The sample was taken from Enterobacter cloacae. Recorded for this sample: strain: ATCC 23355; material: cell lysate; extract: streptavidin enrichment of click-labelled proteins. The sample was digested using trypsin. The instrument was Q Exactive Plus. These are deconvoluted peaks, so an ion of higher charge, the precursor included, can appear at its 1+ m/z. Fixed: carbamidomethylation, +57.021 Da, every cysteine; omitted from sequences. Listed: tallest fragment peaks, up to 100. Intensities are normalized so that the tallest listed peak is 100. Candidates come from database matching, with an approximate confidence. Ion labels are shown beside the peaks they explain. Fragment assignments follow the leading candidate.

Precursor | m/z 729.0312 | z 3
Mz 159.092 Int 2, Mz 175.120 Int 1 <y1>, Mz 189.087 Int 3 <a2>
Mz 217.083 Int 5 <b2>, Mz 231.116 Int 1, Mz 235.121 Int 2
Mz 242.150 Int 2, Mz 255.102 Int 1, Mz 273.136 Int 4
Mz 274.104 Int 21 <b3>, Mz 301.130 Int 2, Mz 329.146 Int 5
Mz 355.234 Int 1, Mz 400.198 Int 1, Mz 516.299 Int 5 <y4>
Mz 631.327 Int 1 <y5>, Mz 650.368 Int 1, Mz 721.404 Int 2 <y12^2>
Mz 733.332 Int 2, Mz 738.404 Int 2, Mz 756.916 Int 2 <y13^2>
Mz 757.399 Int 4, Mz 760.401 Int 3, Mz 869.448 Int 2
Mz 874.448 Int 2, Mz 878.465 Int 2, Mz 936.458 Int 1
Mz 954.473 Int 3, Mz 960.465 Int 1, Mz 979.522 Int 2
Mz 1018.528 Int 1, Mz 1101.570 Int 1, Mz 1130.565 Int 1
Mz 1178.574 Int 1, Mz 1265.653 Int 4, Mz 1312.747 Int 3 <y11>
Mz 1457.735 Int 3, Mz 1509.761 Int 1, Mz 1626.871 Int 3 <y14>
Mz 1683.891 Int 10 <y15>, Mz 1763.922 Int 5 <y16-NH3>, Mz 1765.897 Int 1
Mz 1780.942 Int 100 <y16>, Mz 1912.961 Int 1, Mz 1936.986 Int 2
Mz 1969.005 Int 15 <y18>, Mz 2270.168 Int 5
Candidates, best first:
- SEGMPGNAEAVILREDMLPR: confident
Modified residues: none; Molecular formula: C91H153N27O31S2; Monoisotopic mass: 2184.0667 Da; Precursor error: +2.3 ppm; Explained intensity: 73%; From protein: Transcription termination/antitermination protein NusA (nusA, A0A1B3F5M3); Protein's organism: Enterobacter cloacae; Precursor neutral mass: 2184.072 Da